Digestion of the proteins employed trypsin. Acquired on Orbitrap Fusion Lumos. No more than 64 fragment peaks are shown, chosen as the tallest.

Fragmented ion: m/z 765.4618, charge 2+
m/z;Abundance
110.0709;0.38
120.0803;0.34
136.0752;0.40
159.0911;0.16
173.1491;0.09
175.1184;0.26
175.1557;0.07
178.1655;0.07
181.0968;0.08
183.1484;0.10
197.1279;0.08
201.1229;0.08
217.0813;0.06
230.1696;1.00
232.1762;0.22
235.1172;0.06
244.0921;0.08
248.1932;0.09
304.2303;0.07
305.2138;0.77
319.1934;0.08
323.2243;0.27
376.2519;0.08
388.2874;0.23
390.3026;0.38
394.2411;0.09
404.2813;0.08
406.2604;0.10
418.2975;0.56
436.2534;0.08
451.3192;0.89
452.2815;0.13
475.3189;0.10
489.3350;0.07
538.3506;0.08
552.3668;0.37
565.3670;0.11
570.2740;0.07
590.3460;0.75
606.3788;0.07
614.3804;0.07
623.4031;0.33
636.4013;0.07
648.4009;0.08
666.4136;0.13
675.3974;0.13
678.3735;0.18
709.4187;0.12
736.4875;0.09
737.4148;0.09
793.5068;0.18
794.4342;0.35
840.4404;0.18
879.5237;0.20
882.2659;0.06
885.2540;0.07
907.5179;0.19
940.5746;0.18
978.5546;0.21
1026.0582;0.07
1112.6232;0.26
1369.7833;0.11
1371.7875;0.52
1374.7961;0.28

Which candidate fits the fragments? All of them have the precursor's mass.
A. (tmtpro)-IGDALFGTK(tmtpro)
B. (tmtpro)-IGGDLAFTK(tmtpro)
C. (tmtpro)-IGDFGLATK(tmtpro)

Result: C, (tmtpro)-IGDFGLATK(tmtpro). b and y ion matches: 8 for A, 6 for B and 14 for C.

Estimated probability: 99%
Ions assigned:
451.3192 y1
552.3668 y2
623.4031 y3
736.4875 y4
793.5068 y5
940.5746 y6
1112.6232 y8
418.2975 b1
475.3189 b2
590.3460 b3
737.4148 b4
794.4342 b5
907.5179 b6
978.5546 b7
606.3788 y3-NH3
390.3026 a1
709.4187 a4
879.5237 a6
120.0803 imm(F)
305.2138 tag ion